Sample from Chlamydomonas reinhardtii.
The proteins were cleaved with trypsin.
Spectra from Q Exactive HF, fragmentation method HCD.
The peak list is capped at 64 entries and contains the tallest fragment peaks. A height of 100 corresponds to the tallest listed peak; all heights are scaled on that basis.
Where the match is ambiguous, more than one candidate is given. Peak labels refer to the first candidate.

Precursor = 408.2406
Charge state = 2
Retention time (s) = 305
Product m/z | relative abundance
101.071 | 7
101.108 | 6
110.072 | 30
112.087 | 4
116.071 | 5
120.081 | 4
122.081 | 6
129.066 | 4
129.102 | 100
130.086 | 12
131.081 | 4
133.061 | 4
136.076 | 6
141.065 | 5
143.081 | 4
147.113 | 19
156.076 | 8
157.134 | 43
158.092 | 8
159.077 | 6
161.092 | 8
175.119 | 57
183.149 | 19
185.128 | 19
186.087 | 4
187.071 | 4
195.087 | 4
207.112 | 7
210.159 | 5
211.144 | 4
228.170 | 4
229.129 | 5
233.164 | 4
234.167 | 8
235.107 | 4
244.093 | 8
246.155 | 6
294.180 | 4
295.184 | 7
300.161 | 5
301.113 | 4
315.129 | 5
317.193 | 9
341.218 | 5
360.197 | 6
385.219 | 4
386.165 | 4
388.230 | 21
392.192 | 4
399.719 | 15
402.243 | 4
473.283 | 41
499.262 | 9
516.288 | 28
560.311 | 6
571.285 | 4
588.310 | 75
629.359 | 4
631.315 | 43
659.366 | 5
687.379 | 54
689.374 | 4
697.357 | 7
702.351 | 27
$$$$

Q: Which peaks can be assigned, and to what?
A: y(5) (588.310); y(1) (175.119); y(6) (687.379); y(4) (473.283); y(1)-NH3 (158.092); a(1) (101.108); b(2)-H2O (210.159); y(3)-NH3 (385.219); b(2)-NH3 (211.144); y(5)-NH3 (571.285); imm(R-NH3) (112.087); b(2) (228.170); y(3) (402.243); internal-DAN (301.113)

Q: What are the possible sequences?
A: {"KVDANLR": "99%"}